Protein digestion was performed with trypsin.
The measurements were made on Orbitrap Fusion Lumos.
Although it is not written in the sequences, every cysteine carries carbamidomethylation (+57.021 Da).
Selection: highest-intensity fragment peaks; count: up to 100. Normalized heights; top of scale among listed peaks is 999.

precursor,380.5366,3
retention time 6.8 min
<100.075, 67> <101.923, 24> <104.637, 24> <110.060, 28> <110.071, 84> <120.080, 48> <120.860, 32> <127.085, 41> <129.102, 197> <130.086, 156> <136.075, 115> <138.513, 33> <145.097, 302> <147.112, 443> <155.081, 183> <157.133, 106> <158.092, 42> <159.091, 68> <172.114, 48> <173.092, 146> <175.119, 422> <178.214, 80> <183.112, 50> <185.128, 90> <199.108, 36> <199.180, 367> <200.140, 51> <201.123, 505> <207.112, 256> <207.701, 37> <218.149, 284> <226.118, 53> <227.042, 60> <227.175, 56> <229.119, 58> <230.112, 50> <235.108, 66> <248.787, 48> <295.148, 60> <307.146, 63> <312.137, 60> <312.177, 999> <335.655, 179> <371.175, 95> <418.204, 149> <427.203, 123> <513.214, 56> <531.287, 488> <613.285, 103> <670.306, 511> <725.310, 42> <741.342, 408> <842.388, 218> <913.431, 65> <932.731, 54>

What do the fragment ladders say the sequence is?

Precursor m/z 380.5366, charge 3+, neutral mass 1138.588 Da.

y series (read from the C-terminus; start 19.018, water plus a proton):
y1 175.119: +156.101 = R
y2 312.177: +137.058 = H
y3 427.203: +115.026 = D
y4 613.285: +186.082 = W
y5 670.306: +57.021 = G
y6 741.342: +71.036 = A
y7 842.388: +101.046 = T
y8 913.431: +71.043 = A
Subtract the last y ion from the whole peptide (MH+): 226.16 = perhaps L/I + L/I

Putting the steps together: <226.16>ATAGWDHR. This is not a full sequence.

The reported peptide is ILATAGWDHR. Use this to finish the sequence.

226.16 Da is IL, whose residues add up to 226.168.
Whole peptide: calculated 1138.588 Da, measured 1138.588.

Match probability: 99%
Fragment annotation: 110.071 immonium H, 145.097 internal-AT-CO, 155.081 internal-AT-H2O, 157.133 internal-LA-CO, 158.092 y1-NH3, 159.091 immonium W, 173.092 internal-AT, 175.119 y1, 185.128 internal-LA, 199.180 a2, 227.175 b2, 230.112 internal-TAG, 295.148 y2-NH3, 307.146 y4++, 312.177 y2, 335.655 y5++, 371.175 y6++, 427.203 y3, 613.285 y4, 670.306 y5, 741.342 y6, 842.388 y7, 913.431 y8